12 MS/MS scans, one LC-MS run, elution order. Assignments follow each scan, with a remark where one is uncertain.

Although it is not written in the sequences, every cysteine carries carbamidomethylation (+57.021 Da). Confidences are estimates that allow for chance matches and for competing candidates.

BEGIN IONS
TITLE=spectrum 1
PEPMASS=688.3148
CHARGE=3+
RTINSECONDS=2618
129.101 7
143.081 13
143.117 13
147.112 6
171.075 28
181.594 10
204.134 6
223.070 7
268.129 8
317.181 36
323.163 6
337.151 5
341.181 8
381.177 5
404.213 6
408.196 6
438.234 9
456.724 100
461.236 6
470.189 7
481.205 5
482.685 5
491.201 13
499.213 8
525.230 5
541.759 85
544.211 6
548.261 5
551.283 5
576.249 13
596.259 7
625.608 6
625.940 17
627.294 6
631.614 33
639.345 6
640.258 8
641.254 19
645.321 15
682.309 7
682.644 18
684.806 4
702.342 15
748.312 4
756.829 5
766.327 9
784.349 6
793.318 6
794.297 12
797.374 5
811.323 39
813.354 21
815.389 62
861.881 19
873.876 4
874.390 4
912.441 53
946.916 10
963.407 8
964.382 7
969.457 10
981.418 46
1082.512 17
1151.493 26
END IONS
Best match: unknown

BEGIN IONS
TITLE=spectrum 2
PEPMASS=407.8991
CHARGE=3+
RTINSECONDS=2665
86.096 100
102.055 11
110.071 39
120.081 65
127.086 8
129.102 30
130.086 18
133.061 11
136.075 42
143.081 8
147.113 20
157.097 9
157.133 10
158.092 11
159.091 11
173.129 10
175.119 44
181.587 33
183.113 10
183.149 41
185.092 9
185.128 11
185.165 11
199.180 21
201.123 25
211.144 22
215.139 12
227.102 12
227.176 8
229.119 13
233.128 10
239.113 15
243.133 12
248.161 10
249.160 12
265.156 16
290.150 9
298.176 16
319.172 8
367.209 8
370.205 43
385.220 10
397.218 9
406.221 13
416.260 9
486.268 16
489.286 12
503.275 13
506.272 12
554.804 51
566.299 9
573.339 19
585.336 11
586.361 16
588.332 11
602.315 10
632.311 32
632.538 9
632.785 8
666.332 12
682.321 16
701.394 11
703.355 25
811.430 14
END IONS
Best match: IPLSPEVTHTK
How sure: 99%
Molecular formula: C55H92N14O17
Precursor error: -0.8 ppm
Share of listed intensity explained: 42%
Stretches of unproven order: L3-S4, P5-E6
Fragment matches: 86.10 [imm. L/I], 102.06 [imm. E], 110.07 [imm. H], 129.10 [y1-H2O], 130.09 [y1-NH3], 147.11 [y1], 183.15 [a2], 211.14 [b2], 248.16 [y2], 298.18 [int PLS], 367.21 [y3-H2O], 370.21 [y10+++], 385.22 [y3], 397.22 [y7-H2O++], 406.22 [y7++], 486.27 [y4], 506.27 [y9++], 554.80 [y10++], 585.34 [y5], 811.43 [y7]

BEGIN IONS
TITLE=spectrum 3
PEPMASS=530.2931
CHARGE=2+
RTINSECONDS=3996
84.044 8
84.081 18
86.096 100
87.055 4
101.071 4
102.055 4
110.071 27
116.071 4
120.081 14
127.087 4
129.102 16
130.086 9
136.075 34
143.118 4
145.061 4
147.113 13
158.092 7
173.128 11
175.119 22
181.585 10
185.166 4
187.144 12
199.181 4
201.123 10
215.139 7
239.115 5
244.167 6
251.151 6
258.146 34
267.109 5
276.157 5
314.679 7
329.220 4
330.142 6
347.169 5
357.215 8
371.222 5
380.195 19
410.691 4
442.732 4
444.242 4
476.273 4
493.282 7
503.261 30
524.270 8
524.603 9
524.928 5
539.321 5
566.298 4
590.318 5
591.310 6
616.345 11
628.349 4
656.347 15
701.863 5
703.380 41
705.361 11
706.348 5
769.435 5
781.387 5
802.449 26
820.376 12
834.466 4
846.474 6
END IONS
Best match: SGIVSLGVGDR
How sure: 99%
Molecular formula: C44H78N14O16
Precursor error: -0.4 ppm
Share of listed intensity explained: 46%
Stretches of unproven order: S1-G2, G7-V8, G9-D10
Fragment matches: 86.10 [imm. L/I], 145.06 [b2], 158.09 [y1-NH3], 173.13 [int SL-CO], 175.12 [y1], 201.12 [int SL], 258.15 [b3], 329.22 [a4], 330.14 [y3-NH3], 347.17 [y3], 357.22 [b4], 444.24 [b5], 503.26 [y5], 539.32 [b6-H2O], 616.35 [y6], 703.38 [y7], 802.45 [y8]

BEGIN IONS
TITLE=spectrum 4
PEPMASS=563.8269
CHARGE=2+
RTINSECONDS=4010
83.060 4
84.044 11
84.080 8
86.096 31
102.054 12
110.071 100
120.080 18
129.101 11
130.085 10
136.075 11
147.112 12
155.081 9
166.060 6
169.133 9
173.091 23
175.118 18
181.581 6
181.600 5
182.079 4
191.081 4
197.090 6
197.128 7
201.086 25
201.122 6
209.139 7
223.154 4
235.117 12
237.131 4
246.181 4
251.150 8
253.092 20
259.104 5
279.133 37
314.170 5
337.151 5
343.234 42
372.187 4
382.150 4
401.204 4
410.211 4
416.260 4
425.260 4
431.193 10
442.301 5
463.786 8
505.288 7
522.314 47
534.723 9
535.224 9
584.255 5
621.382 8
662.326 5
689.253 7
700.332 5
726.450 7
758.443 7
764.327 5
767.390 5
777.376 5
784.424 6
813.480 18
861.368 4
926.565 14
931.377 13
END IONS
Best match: AELSGNLVPVK
How sure: 99%
Molecular formula: C50H87N13O16
Precursor error: -0.1 ppm
Share of listed intensity explained: 36%
Stretches of unproven order: A1-E2, G5-L7
Fragment matches: 84.04 [imm. E-H2O], 84.08 [imm. K-NH3], 86.10 [imm. L/I], 102.05 [imm. E], 129.10 [y1-H2O], 130.09 [y1-NH3], 147.11 [y1], 173.09 [a2], 201.09 [b2], 246.18 [y2], 259.10 [int SGN], 314.17 [b3], 343.23 [y3], 372.19 [int LSGN], 401.20 [b4], 442.30 [y4], 463.79 [y9++], 726.45 [y7], 767.39 [b8-NH3], 784.42 [b8], 813.48 [y8], 926.57 [y9]

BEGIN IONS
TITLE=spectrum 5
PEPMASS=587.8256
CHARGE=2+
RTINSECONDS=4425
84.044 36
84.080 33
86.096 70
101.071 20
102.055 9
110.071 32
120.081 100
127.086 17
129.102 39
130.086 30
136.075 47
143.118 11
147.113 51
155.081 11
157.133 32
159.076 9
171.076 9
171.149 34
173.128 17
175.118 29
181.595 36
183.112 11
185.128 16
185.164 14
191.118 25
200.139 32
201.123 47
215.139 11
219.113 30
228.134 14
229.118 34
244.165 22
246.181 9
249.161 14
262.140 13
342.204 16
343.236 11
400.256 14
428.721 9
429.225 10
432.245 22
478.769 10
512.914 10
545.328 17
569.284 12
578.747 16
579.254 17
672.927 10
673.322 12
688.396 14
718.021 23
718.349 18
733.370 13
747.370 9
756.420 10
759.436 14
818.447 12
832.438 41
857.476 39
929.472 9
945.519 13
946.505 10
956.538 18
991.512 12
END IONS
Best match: FAVTN[Deamidated]QIGPVK
How sure: 65%
Other possibilities: FAVTNQ[Deamidated]IGPVK [30%]
Too few site-determining ions to place the modification firmly.
Fragment matches (best match): 84.04 [imm. Q-NH3], 84.08 [imm. K-NH3], 86.10 [imm. L/I], 101.07 [imm. Q], 120.08 [imm. F], 129.10 [y1-H2O], 130.09 [y1-NH3], 147.11 [y1], 191.12 [a2], 219.11 [b2], 246.18 [y2], 343.24 [y3], 400.26 [y4], 478.77 [y9++], 756.42 [y7], 857.48 [y8], 929.47 [b9], 956.54 [y9]

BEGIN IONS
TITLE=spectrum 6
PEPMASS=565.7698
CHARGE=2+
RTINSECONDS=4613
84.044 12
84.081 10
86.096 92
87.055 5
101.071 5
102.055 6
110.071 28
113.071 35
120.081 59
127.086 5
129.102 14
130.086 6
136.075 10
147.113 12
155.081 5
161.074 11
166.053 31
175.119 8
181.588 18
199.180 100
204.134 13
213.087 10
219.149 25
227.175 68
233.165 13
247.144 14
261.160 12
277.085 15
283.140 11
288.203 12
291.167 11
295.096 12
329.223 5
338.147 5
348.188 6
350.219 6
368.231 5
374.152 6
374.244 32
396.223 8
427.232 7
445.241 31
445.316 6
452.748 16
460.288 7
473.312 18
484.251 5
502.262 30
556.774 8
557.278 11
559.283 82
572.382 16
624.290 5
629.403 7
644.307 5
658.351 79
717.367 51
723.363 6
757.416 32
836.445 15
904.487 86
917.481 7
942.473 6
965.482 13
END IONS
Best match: GMNALHVLEM[Oxidation]
How sure: 90%
Molecular formula: C47H79N13O15S2
Precursor error: -0.8 ppm
Share of listed intensity explained: 21%
Stretches of unproven order: G1-M2, N3-A4
Fragment matches: 84.04 [imm. E-H2O], 86.10 [imm. L/I], 87.06 [imm. N], 102.06 [imm. E], 110.07 [imm. H], 161.07 [a2], 166.05 [y1], 277.09 [y2-H2O], 295.10 [y2], 374.15 [b4], 624.29 [b6], 644.31 [y5], 723.36 [b7], 836.45 [b8], 942.47 [y8], 965.48 [b9]

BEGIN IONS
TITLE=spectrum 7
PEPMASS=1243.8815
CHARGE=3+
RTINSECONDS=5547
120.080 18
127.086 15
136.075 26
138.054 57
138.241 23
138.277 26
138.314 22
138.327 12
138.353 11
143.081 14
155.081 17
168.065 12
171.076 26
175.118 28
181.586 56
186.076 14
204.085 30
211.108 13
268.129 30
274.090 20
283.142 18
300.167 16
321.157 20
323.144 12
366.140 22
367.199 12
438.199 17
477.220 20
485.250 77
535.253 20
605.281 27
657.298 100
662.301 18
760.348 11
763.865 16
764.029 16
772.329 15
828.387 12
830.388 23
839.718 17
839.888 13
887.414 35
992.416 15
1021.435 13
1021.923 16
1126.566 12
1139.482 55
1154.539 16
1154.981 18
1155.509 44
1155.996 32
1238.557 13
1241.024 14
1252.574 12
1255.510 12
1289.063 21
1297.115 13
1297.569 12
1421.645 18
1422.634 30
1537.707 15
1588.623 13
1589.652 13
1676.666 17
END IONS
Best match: GPQGHQGPAGP[Oxidation]PGP[Oxidation]PGP[Oxidation]PGPP[Oxidation]GVSGGGYDFGYDGDFYR
How sure: 10%
Other possibilities: GPQGHQGPAGPP[Oxidation]GP[Oxidation]PGP[Oxidation]PGP[Oxidation]PGVSGGGYDFGYDGDFYR [10%]; GPQGHQGPAGP[Oxidation]PGPP[Oxidation]GP[Oxidation]PGP[Oxidation]PGVSGGGYDFGYDGDFYR [10%]; GPQGHQGPAGP[Oxidation]PGP[Oxidation]PGPP[Oxidation]GP[Oxidation]PGVSGGGYDFGYDGDFYR [10%]
Too few site-determining ions to place the modification firmly.
Fragment matches (best match): 120.08 [imm. F], 127.09 [a2], 136.08 [imm. Y], 143.08 [int GP[Oxidation]-CO], 155.08 [b2], 171.08 [int GP[Oxidation]], 175.12 [y1], 211.11 [int P[Oxidation]P], 268.13 [int GP[Oxidation]P], 283.14 [b3], 321.16 [y2-NH3], 323.14 [b7-NH3++], 367.20 [int PP[Oxidation]GV], 477.22 [b5], 485.25 [y3], 535.25 [int P[Oxidation]PGP[Oxidation]PG], 605.28 [b6], 657.30 [y5], 662.30 [b7], 772.33 [y6], 830.39 [b9], 887.41 [b10], 992.42 [y8], 1021.44 [y19++], 1139.48 [y9], 1154.54 [b13], 1154.98 [y22++], 1238.56 [b28++], 1421.65 [b16], 1588.62 [y14]

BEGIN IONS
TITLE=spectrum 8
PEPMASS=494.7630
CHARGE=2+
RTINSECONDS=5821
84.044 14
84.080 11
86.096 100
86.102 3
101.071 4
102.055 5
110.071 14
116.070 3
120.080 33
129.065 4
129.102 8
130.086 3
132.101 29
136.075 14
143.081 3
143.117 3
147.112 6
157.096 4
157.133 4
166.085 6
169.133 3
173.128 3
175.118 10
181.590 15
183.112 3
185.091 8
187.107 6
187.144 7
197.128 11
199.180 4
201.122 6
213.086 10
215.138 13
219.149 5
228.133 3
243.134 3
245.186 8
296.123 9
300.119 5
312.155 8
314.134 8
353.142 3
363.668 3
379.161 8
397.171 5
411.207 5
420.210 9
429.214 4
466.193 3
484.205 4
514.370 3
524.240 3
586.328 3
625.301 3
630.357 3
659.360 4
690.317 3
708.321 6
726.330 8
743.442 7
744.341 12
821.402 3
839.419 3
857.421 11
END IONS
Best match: EISPDTTLL
How sure: 95%
Molecular formula: C43H73N9O17
Precursor error: -1.0 ppm
Share of listed intensity explained: 45%
Stretches of unproven order: E1-I2, P4-T7
Fragment matches: 84.04 [imm. E-H2O], 86.10 [imm. L/I], 102.06 [a1], 132.10 [y1], 215.14 [a2], 243.13 [b2], 245.19 [y2], 296.12 [int PDT-H2O], 300.12 [int SPD], 312.16 [b3-H2O], 314.13 [int PDT], 659.36 [y6], 726.33 [b7-H2O], 744.34 [b7], 839.42 [b8-H2O], 857.42 [b8]

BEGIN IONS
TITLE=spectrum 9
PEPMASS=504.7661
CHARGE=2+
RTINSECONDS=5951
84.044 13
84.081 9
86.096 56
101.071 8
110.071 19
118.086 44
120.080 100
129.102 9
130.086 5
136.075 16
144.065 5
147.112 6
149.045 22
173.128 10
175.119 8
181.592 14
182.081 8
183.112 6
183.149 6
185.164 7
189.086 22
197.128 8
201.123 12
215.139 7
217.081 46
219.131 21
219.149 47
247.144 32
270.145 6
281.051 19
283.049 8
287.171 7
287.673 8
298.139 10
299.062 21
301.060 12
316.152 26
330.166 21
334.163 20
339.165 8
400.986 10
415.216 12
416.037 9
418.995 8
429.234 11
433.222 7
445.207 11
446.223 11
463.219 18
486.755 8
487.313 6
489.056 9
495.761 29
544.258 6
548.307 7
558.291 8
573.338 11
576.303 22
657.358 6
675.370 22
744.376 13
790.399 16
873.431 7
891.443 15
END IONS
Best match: FVSEIVDTV
How sure: 99%
Molecular formula: C46H73N9O16
Precursor error: +0.1 ppm
Share of listed intensity explained: 65%
Stretches of unproven order: F1-V2, S3-E4
Fragment matches: 84.04 [imm. E-H2O], 86.10 [imm. L/I], 118.09 [y1], 120.08 [imm. F], 189.09 [int SE-CO], 201.12 [y2-H2O], 217.08 [int SE], 219.13 [y2], 219.15 [a2], 247.14 [b2], 316.15 [y3-H2O], 330.17 [int SEI], 334.16 [y3], 415.22 [y4-H2O], 429.23 [int VSEI], 433.22 [y4], 445.21 [b4-H2O], 463.22 [b4], 495.76 [precursor-H2O++], 548.31 [a5], 558.29 [b5-H2O], 576.30 [b5], 657.36 [b6-H2O], 675.37 [b6], 744.38 [y7-H2O], 790.40 [b7], 873.43 [b8-H2O], 891.44 [b8]

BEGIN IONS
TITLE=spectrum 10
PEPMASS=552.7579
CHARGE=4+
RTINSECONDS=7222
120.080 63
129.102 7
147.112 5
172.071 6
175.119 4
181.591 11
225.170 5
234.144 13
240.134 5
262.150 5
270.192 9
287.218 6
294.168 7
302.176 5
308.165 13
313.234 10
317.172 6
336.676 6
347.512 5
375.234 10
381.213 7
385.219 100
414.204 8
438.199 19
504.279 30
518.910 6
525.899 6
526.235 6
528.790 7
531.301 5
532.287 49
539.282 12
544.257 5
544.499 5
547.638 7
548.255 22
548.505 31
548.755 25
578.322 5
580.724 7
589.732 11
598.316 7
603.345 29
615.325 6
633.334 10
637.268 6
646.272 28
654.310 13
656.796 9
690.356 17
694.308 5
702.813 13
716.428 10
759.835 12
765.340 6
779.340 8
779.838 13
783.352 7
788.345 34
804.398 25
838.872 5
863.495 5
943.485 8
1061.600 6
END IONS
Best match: RLDFTGNLIEDIEDGTFSK with a calcium ion in place of two protons (+37.947 Da) (unlocalised)
How sure: 90%
Fragment matches: 120.08 [imm. F], 129.10 [y1-H2O], 147.11 [y1], 172.07 [int GN], 234.14 [y2], 270.19 [b2], 308.17 [b5-H2O++], 317.17 [b5++], 336.68 [b6-H2O++], 381.21 [y3], 385.22 [b3], 532.29 [b4], 539.28 [y5], 548.26 [precursor-H2O++++], 548.51 [precursor-NH3++++], 548.76 [precursor-NH3++++ M+1], 580.72 [y10-H2O++], 589.73 [y10++], 615.33 [b5-H2O], 633.33 [b5], 637.27 [y11-H2O++], 646.27 [y11++], 654.31 [y6], 656.80 [b11++], 690.36 [b6], 702.81 [y12++], 759.84 [y13++], 765.34 [y7-H2O], 779.34 [y14-H2O++], 779.84 [y14-NH3++], 783.35 [y7], 788.35 [y14++], 804.40 [b7], 838.87 [y15++]

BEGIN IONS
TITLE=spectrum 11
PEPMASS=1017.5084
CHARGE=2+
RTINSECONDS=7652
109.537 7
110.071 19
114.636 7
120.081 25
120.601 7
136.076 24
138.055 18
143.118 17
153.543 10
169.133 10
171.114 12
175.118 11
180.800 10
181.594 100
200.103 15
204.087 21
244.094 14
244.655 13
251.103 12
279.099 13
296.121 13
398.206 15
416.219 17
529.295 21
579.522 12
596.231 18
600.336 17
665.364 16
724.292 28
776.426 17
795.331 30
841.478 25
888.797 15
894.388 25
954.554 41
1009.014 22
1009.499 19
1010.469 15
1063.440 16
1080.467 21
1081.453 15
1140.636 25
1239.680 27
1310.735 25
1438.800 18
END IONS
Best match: AVSSAIAQLLGEVAQGNENY
How sure: 99%
Molecular formula: C87H140N24O32
Precursor error: -2.1 ppm
Share of listed intensity explained: 57%
Stretches of unproven order: A1-V2, S3-A5, Q8-L9, G11-E12, G16-E18, N19-Y20
Fragment matches: 136.08 [imm. Y], 143.12 [a2], 171.11 [b2], 200.10 [int AQ], 244.09 [int NE], 279.10 [y2-NH3], 296.12 [y2], 398.21 [b5-H2O], 416.22 [b5], 529.30 [b6], 596.23 [y5], 600.34 [b7], 724.29 [y6], 795.33 [y7], 841.48 [b9], 894.39 [y8], 954.55 [b10], 1009.01 [precursor-NH3++], 1063.44 [y10-NH3], 1080.47 [y10], 1140.64 [b12], 1239.68 [b13], 1310.74 [b14], 1438.80 [b15]

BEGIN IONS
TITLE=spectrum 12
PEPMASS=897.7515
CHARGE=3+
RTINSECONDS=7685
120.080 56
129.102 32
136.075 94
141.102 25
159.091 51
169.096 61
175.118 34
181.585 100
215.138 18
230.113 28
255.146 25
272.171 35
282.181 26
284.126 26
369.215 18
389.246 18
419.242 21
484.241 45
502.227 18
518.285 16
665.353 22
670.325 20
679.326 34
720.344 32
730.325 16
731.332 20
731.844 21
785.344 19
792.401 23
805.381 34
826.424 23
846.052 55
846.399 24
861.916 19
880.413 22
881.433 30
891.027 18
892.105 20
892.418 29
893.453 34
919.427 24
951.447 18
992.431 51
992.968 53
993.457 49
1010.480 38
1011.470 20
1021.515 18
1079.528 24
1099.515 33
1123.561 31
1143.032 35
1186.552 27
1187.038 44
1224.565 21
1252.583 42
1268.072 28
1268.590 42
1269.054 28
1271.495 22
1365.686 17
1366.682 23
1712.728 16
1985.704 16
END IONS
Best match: GVYSSDVFDIFPGTYQTLEMFPR with a sodium ion in place of a proton (+21.982 Da) (unlocalised)
How sure: 90%
Fragment matches: 120.08 [imm. F], 129.10 [a2], 136.08 [imm. Y], 175.12 [y1], 255.15 [y2-NH3], 272.17 [y2], 419.24 [y3], 679.33 [y5], 720.34 [y12++], 792.40 [y6], 893.45 [y7], 1021.52 [y8], 1099.52 [y18++], 1143.03 [y19++], 1186.55 [y20++], 1268.07 [y21++], 1268.59 [y10-NH3]

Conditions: This one is from Homo sapiens. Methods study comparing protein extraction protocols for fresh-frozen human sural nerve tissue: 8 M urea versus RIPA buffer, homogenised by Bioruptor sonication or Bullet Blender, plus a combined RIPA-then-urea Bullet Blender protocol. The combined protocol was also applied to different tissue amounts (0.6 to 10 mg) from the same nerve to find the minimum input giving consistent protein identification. Sample conditions: material: sural nerve tissue, fresh frozen; extract: RIPA buffer then 8 M urea, Bullet Blender; dose: 4700 µg tissue. The peptides result from digestion with trypsin. Data were collected with HCD fragmentation on Orbitrap Eclipse.